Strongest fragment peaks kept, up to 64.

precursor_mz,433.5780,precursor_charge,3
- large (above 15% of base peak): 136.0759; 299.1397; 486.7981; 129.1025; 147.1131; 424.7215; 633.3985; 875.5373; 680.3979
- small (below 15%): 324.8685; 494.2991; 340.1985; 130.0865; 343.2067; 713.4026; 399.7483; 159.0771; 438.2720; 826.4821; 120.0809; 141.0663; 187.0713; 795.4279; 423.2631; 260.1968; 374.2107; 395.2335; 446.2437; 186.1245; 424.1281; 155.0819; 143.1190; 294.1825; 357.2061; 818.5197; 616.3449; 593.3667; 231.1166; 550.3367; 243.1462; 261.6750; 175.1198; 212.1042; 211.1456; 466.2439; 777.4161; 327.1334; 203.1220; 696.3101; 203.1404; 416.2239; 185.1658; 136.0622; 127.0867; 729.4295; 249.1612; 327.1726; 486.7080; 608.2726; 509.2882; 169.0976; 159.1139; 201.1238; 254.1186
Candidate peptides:
* YYPGGKPIYIK (0.99)
Mods: none
Precursor error: +3.9 ppm
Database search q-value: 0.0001
Species: Methanococcus maripaludis
Order taken from the database: G5-K6, P7-I8
Marked peaks: 127.09 int. PG-CO, 129.10 y1-H2O, 130.09 y1-NH3, 136.08 Imm-Y, 147.11 y1, 155.08 int. PG, 186.12 int. GK, 211.15 int. PI, 212.10 int. PGG, 243.15 int. GGK, 260.20 y2, 299.14 a2, 324.87 y9+++, 327.13 b2, 340.20 int. PGGK, 374.21 int. PIY, 423.26 y3, 438.27 y8++, 486.80 y9++, 550.34 int. PGGKPI, 633.40 y5, 818.52 y7, 875.54 y8

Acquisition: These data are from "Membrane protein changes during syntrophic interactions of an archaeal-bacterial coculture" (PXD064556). Species listed for the study: Nitratidesulfovibrio vulgaris str. Hildenborough and Methanococcus maripaludis S2. Sample details: treatment: monoculture; material: whole cells; medium: CCMA medium, anaerobic, 37 °C; time: stationary phase. The proteins were cleaved with trypsin. The measurements used Orbitrap Exploris 480 as the mass spectrometer and HCD for fragmentation.